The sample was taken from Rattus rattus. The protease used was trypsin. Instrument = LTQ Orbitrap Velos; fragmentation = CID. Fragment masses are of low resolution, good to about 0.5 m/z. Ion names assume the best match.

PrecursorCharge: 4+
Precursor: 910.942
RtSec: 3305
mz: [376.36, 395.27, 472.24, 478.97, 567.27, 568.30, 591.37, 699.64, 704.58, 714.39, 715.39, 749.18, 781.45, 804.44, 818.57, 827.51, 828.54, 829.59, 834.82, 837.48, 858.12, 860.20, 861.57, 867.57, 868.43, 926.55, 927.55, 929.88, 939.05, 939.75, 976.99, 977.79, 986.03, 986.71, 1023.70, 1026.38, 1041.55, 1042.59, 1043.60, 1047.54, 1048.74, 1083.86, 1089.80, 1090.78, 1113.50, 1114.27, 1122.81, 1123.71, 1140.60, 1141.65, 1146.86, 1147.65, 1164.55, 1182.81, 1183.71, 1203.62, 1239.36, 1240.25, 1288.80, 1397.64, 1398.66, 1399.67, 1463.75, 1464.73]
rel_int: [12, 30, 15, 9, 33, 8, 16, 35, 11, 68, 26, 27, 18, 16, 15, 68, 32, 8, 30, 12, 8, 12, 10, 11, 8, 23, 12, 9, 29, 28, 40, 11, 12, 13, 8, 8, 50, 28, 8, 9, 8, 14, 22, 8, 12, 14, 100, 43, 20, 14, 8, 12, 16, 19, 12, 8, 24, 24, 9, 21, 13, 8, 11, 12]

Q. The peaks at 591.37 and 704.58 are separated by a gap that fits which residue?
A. Gap 113.21: leucine or isoleucine (L/I), residue mass 113.08.

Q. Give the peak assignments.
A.
ion	m/z
b1	376.36
y3	395.27
y5	567.27
y5 isotope	568.30
b3	591.37
y12^2	699.64
b4	704.58
y6	714.39
y6 isotope	715.39
b19^3	781.45
b5	818.57
y7	827.51
y7 isotope	828.54
b20^3	834.82
b13^2	860.20
y8	926.55
y8 isotope	927.55
b23^3	939.05
b15^2	986.03
y9	1041.55
y9 isotope	1042.59
b7-H2O	1047.54
y19^2	1089.80
b18^2	1122.81
y10	1140.60
y10 isotope	1141.65
b8	1164.55
y21^2	1182.81
y22^2	1239.36
y23^2	1288.80
y12	1397.64
y12 isotope	1398.66
b11	1463.75

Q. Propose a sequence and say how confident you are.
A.
#1 [iTRAQ8plex]-ATNLNC[Carbamidomethyl]SVIADVRHDGSEPC[Carbamidomethyl]VDVLFGDGYR (prob. 0.99)

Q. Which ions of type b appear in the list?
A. b1, b3, b4, b5, b8, b11, b13, b15, b18, b19, b20 and b23.

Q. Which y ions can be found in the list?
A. y3, y5, y6, y7, y8, y9, y10, y12, y19, y21, y22 and y23.